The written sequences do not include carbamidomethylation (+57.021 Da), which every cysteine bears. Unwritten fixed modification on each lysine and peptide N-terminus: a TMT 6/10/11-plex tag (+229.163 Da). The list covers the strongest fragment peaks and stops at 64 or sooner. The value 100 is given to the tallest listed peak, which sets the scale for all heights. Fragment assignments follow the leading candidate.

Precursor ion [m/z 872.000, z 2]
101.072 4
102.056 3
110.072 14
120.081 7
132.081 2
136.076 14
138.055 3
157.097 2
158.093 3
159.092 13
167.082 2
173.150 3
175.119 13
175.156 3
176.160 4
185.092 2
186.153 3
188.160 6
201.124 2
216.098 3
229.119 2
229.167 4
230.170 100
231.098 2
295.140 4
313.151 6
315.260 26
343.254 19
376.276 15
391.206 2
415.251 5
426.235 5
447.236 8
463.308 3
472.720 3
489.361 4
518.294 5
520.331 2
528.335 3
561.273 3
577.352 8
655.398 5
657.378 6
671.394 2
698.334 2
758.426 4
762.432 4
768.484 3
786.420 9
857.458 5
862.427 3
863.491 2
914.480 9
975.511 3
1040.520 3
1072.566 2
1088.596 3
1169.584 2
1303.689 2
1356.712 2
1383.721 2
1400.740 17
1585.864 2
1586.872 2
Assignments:
y1 +R	175.119
y4 +LTE	518.294
y7 +NTE	862.427
y8 +L	975.511
y9 +L	1088.596
y11 +SQ	1303.689
y12 +P	1400.740
b1 +I	343.254
b4 +PSQ	655.398
b5 +L	768.484
y1-NH3	158.093
y12-NH3	1383.721
a1	315.260
prec-NH3++	863.491
int(PSQ-H2O)	295.140
int(PSQ)	313.151
int(PSQL)	426.235
Q immonium	101.072
E immonium	102.056
whole tag	230.170
Sequence: IPSQLLNTELTER
Reliability: 99%
Mods: only the fixed ones
Molecular formula: C73[13C]4H132N19[15N]O25
Calculated monoisotopic mass: 1741.9777 Da
Share of listed intensity explained: 53%
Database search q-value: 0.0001
Precursor neutral mass: 1741.985 Da
Likely interfering peptide: GQIEEAGWSYVGGWTGQGGSK (3+, m/z 871.45): y1 376.276, b2 415.251, y2 463.308, y3 520.331, b3 528.335, y4 577.352, b4 657.378, y6 762.432, b5 786.420, b6 857.458, b7 914.480

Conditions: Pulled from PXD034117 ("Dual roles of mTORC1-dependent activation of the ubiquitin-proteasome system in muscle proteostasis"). Derived from Mus musculus. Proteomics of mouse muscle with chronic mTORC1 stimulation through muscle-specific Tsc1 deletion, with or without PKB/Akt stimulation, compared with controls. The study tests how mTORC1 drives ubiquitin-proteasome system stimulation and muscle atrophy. Recorded for this sample: material: skeletal muscle. Protease used: trypsin. The spectra were recorded on Q Exactive HF.